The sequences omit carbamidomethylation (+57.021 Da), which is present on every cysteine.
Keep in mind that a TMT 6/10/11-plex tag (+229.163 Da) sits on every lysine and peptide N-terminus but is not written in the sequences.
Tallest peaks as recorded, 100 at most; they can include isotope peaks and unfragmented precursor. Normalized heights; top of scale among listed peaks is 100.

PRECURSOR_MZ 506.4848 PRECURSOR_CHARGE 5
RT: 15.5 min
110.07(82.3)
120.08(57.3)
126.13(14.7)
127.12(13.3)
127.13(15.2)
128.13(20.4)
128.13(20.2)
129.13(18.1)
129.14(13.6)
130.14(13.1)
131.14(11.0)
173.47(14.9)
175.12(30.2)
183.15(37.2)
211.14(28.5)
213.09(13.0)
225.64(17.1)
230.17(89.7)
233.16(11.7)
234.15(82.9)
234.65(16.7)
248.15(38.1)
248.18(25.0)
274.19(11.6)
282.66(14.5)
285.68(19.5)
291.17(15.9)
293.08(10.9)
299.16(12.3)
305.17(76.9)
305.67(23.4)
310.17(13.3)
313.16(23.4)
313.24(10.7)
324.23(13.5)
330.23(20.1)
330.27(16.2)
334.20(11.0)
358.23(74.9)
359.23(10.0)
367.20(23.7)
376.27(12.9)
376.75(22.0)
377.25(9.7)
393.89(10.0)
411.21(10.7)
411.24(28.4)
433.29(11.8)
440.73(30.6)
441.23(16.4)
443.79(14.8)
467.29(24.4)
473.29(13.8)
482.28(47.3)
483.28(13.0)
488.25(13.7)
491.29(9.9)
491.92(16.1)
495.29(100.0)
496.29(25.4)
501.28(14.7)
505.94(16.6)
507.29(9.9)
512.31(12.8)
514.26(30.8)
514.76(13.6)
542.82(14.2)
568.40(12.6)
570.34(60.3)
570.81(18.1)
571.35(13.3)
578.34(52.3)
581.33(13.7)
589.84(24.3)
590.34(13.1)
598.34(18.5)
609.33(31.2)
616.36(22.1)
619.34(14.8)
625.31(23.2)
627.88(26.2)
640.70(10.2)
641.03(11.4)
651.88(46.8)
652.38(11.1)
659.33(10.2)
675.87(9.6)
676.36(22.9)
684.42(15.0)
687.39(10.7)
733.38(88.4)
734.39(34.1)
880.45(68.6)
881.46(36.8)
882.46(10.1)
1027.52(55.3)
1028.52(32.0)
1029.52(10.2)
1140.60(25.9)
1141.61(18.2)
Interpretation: QHNPDKPILFFGGHAHVR
Match probability: 0.99
Not ruled out: none
Modifications: only the fixed ones; Formula: C111[13C]8H180N32[15N]2O27; Error: -3.6 ppm; Species: Chaetomium thermophilum; Observed mass: 2527.388 Da; Residues whose order the peaks leave open: P4-D5, P7-I8
Peaks accounted for: b2 = 495.29 | whole tag = 230.17 | y7 = 733.38 | imm H = 110.07 | b3^2+ = 305.17 | b1 = 358.23 | y8 = 880.45 | internal PDK = 570.34 | imm F = 120.08 | y9 = 1027.52 | y4 = 482.28 | b2^2+ = 248.15 | internal PI-CO = 183.15 | y8 M+1 = 881.46 | y7 M+1 = 734.39 | y9 M+1 = 1028.52 | b3 = 609.33 | y9^2+ = 514.26 | y8^2+ = 440.73 | y1 = 175.12 | internal PI = 211.14 | y3 = 411.24 | y10 = 1140.60 | b2 M+1 = 496.29 | a2 = 467.29 | b6^2+ = 589.84 | y7^2+ = 367.20 | b3^2+ M+1 = 305.67 | y6 = 676.36 | reporter ion = 128.13 | reporter ion = 128.13 | a1 = 330.23 | y10 M+1 = 1141.61 | reporter ion = 129.13 | y10^2+ = 570.81 | y8^2+ M+1 = 441.23 | reporter ion = 127.13 | y5 = 619.34 | reporter ion = 126.13 | internal DK = 473.29 | a3 = 581.33 | y9^2+ M+1 = 514.76 | reporter ion = 129.14 | internal PIL = 324.23 | y5^2+ = 310.17 | reporter ion = 127.12 | internal PDK M+1 = 571.35 | reporter ion = 130.14 | b6^2+ M+1 = 590.34 | y4 M+1 = 483.28 | internal PD = 213.09 | internal KPI = 568.40 | y2 = 274.19 | y15^3+ M+1 = 641.03 | reporter ion = 131.14 | b5^2+ = 411.21 | y9 M+2 = 1029.52 | y15^3+ = 640.70 | y8 M+2 = 882.46 | b1 M+1 = 359.23 | y12^2+ = 675.87

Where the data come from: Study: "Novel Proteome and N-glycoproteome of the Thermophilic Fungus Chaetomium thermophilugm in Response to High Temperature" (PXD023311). Origin (species): Thermochaetoides thermophila. Experimental condition: strain: CGMCC 3.17990; material: mycelium; medium: CCM medium; time: 3 days growth; temperature: 30, 50 and 55 °C mixed in one TMT set; fraction: 8. Protease: trypsin. Fragmentation: HCD; instrument: Q Exactive Plus.